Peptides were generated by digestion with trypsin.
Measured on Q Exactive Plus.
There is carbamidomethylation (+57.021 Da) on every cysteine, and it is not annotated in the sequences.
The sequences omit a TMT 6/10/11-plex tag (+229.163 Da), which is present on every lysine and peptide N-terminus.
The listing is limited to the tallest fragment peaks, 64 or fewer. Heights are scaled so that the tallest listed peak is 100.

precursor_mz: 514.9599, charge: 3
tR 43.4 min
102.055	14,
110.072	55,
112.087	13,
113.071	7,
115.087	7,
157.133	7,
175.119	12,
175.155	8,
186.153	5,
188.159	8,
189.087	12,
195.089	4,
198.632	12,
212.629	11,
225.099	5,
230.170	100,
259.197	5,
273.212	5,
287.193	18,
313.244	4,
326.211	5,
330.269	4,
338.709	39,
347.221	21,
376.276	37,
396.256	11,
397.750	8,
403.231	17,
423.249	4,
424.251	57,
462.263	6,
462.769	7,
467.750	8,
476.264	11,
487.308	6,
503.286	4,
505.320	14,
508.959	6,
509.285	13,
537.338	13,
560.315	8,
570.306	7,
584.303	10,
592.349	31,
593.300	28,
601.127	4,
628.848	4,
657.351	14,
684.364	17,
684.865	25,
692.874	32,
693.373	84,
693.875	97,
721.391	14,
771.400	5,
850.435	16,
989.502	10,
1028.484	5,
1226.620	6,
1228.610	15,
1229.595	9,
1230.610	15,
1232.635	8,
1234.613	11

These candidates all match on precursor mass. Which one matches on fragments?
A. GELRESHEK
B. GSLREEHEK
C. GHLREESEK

Option: C; peptide: GHLREESEK.

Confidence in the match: 99%
Assigned peaks:
* 376.276 = y1
* 505.320 = y2
* 592.349 = y3
* 721.391 = y4
* 850.435 = y5
* 560.315 = y7^2
* 628.848 = y8^2
* 287.193 = b1
* 424.251 = b2
* 212.629 = b2^2
* 537.338 = b3
* 347.221 = b4^2
* 476.264 = b6^2
* 584.303 = b8^2
* 487.308 = y2-H2O
* 989.502 = y6-NH3
* 338.709 = b4-NH3^2
* 403.231 = b5-NH3^2
* 467.750 = b6-NH3^2
* 259.197 = a1
* 396.256 = a2
* 508.959 = parent-H2O^3
* 509.285 = parent-NH3^3
* 102.055 = imm. E
* 110.072 = imm. H
* 112.087 = imm. R-NH3
* 230.170 = whole tag